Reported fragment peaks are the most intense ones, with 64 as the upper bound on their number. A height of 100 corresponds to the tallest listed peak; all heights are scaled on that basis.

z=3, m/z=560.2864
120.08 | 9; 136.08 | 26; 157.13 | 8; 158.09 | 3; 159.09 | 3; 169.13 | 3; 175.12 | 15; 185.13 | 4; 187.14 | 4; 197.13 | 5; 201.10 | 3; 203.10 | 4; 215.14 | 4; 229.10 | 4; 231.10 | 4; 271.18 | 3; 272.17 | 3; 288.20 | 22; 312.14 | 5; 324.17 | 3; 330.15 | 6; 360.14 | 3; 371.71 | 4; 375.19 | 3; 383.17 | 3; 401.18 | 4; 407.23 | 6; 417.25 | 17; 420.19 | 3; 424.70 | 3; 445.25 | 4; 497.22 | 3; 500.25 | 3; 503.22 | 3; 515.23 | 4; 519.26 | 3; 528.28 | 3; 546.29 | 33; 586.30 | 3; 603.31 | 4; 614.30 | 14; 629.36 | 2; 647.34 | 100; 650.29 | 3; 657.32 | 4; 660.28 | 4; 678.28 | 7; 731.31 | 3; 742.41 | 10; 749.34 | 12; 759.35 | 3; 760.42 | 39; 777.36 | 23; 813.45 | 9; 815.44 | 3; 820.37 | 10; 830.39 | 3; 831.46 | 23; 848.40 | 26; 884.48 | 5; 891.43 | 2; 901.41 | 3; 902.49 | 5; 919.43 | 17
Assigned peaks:
- 175.12: y1 +R
- 288.20: y2 +L
- 417.25: y3 +E
- 546.29: y4 +E
- 647.34: y5 +T
- 324.17: y5²⁺
- 760.42: y6 +L
- 831.46: y7 +A
- 902.49: y8 +A
- 197.13: b2 +VP
- 500.25: b5 +MTA
- 614.30: b7 +GG
- 777.36: b8 +Y
- 848.40: b9 +A
- 919.43: b10 +A
- 158.09: y1-NH3
- 271.18: y2-NH3
- 528.28: y4-H2O
- 742.41: y6-H2O
- 371.71: y6-H2O²⁺
- 813.45: y7-H2O
- 407.23: y7-H2O²⁺
- 884.48: y8-H2O
- 759.35: b8-H2O
- 830.39: b9-H2O
- 901.41: b10-H2O
- 169.13: a2
- 586.30: a7
- 891.43: a10
- 157.13: internal-AL-CO
- 185.13: internal-AL
- 187.14: internal-LT-CO
- 201.10: internal-PM-CO
- 203.10: internal-TE-CO
- 215.14: internal-LT
- 229.10: internal-PM
- 231.10: internal-TE
- 312.14: internal-PMT-H2O
- 330.15: internal-PMT
- 360.14: internal-TEE
- 401.18: internal-PMTA
- 515.23: internal-PMTAGG
- 136.08: imm. Y
Proposed peptide: VPMTAGGYAALTEELR
Est. probability: 0.99
Modifications: none
Elemental formula: C73H119N19O24S
Theoretical neutral mass: 1677.8396 Da
Precursor mass error: -1.3 ppm
Share of listed intensity explained: 84%
Precursor neutral mass: 1677.837 Da
Order not shown by the fragments: V1-P2, M3-A5

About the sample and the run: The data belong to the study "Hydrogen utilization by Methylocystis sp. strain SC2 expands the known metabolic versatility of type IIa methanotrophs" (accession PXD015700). The sample was prepared from Methylocystis hydrogenophila. Sample details: strain: SC2; material: cells. Digestion protease: trypsin. The instrument in this experiment was Q Exactive.